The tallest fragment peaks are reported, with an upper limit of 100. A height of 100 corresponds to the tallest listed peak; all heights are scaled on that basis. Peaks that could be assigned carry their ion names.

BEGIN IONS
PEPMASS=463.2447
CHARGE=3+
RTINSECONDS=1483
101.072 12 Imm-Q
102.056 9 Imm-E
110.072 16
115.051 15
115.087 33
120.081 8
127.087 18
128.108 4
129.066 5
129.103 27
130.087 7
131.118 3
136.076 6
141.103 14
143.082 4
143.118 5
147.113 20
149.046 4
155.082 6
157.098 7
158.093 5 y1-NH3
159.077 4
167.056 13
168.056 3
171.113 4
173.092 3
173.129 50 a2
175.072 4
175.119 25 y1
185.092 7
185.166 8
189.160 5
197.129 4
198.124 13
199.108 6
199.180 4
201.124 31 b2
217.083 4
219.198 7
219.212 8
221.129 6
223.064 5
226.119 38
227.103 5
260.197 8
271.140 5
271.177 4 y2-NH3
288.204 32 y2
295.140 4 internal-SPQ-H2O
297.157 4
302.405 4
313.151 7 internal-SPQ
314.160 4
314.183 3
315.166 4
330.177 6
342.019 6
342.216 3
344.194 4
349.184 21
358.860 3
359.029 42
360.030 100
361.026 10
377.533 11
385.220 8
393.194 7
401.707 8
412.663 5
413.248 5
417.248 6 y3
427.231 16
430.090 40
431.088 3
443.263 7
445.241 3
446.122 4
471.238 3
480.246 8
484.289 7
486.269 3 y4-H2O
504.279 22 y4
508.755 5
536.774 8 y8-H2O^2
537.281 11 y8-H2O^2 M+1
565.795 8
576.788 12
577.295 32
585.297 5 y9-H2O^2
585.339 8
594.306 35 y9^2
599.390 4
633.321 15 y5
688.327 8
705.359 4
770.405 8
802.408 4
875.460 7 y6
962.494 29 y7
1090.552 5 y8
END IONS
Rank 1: ISPQSK[GG]ESELR, confident
Elemental formula: C57H98N18O22
Theoretical neutral mass: 1386.7103 Da
Explained intensity: 29%
Protein: Tudor domain-containing protein 5 (TDRD5, Q8NAT2)
Location: 708-718
Order taken from the database: I1-S2

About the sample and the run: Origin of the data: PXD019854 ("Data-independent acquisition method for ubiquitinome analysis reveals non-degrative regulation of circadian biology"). The sample is from Homo sapiens. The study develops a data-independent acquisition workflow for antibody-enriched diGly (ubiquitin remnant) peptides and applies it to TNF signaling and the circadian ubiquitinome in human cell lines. Experimental condition: strain: U2OS; material: cells; treatment: MG132 (proteasome inhibitor); dose: 10 µM; time: 4 h; medium: DMEM with 10% fetal bovine serum; extract: diGly (K-ε-GG) antibody enrichment; fraction: pool P1. Cleaved with trypsin. The fragmentation method was HCD, and the measurements were made on Q Exactive.